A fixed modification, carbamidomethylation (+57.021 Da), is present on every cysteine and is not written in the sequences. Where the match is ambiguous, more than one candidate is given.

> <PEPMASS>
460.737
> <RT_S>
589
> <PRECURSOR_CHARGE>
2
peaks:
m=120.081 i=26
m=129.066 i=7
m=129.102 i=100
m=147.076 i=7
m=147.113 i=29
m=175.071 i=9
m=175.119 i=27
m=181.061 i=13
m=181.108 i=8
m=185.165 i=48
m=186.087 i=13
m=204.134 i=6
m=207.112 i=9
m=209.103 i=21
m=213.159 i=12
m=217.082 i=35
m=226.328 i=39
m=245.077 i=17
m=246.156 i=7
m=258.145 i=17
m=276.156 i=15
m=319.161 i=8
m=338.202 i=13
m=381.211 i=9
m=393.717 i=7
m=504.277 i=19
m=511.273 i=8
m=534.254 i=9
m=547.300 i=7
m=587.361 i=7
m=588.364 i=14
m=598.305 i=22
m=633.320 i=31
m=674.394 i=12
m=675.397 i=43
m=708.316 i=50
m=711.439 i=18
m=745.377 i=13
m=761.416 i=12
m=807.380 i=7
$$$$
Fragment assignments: 147.113: y1 +K, 204.134: y2 +G, 319.161: y3 +D, 534.254: y5 +SQ, 708.316: y7 +SS, 807.380: y8 +V, 213.159: b2 +IV, 129.102: y1-18, 185.165: a2
Assignment: IVSSSQDGK (0.99)
Formula: C37H65N11O16; Share of listed intensity explained: 35%; From protein: Guanine nucleotide-binding protein subunit beta-5 (Gnb5, P62882); Organism: Rattus norvegicus; Neutral mass: 919.459 Da

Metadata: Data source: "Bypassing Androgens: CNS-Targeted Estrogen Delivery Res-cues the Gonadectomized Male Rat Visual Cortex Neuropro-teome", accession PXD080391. Species of origin: Rattus norvegicus. Conditions of this sample: strain: Brown Norway; material: visual cortex; treatment: orchiectomy. Protein cleavage by trypsin. Instrument for these spectra: Orbitrap Exploris 480.